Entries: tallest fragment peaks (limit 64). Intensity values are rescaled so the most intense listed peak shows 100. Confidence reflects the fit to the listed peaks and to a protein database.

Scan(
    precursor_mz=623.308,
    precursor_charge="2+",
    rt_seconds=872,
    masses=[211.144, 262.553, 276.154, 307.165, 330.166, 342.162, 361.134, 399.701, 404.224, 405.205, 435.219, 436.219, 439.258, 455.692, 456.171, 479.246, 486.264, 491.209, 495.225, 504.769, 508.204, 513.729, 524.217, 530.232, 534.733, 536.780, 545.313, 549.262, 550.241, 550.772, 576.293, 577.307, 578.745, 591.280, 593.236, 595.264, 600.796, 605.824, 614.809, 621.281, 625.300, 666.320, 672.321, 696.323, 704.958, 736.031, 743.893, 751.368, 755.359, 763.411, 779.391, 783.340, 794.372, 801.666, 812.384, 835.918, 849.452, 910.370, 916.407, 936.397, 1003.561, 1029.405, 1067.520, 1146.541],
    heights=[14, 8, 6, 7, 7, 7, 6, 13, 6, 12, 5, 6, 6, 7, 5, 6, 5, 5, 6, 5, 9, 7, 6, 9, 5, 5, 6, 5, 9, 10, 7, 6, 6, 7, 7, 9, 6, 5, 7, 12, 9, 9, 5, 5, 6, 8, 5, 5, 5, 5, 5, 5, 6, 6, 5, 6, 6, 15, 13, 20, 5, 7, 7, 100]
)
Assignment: VPLEWADSNSK (very high)
PTMs: none; Formula: C55H84N14O19; Matched intensity: 27%; Precursor neutral mass: 1244.601 Da
What each peak is:
* 435.219 = y4
* 550.241 = y5
* 621.281 = y6
* 936.397 = y8
* 1146.541 = y10
* 439.258 = b4

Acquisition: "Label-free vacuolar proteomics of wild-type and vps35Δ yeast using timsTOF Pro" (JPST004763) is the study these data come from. The sample was prepared from Saccharomyces cerevisiae. Sample conditions: strain: BY4741; material: isolated vacuoles; genotype: vps35 deletion; time: stationary phase. Proteolysis was carried out with trypsin. Instrument | timsTOF Pro.